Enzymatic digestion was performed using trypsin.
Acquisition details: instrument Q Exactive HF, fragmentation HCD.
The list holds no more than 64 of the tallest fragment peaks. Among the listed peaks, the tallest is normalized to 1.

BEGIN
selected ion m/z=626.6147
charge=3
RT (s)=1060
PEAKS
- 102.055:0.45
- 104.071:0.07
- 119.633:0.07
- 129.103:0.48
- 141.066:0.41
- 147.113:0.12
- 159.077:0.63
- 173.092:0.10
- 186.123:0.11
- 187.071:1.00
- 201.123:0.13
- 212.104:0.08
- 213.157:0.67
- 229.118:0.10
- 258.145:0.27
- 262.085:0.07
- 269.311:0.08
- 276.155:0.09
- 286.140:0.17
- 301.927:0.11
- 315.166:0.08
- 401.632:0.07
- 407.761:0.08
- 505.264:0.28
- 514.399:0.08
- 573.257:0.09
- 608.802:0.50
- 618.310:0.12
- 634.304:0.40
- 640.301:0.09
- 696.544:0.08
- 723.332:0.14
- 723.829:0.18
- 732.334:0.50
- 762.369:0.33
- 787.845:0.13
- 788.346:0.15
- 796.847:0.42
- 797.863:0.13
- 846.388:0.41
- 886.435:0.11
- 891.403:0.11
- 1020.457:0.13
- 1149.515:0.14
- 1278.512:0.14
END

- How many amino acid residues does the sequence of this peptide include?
  The peptide has 16 residues.

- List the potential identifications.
  #1 GEVEGKEEEEQETQEK (secure)

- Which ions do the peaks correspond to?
  187.071: b2; 159.077: a2; 732.334: y12^2+; 129.103: y1-H2O; 102.055: Imm-E; 796.847: y13^2+; 846.388: y14^2+; 634.304: y5; 762.369: y6; 505.264: y4; 258.145: a3; 723.829: y12-NH3^2+; 286.140: b3; 788.346: y13-NH3^2+; 723.332: y12-H2O^2+; 1278.512: y10; 201.123: int(EV-CO); 1020.457: y8; 787.845: y13-H2O^2+; 147.113: y1; 891.403: y7; 186.123: int(GK); 229.118: int(EV); 276.155: y2; 315.166: int(EGK)

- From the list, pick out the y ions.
  y1, y2, y4, y5, y6, y7, y8, y10, y12, y13 and y14.

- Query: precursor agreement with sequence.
  With a calculated m/z of 626.6131, the error comes to +2.6 ppm.

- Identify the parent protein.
  Neurofilament medium polypeptide (Nefm, P08553), residues 736 to 751.

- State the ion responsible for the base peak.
  m/z: 187.071 | Ion: b2 | Description: the first 2 residues (GE), charge 1+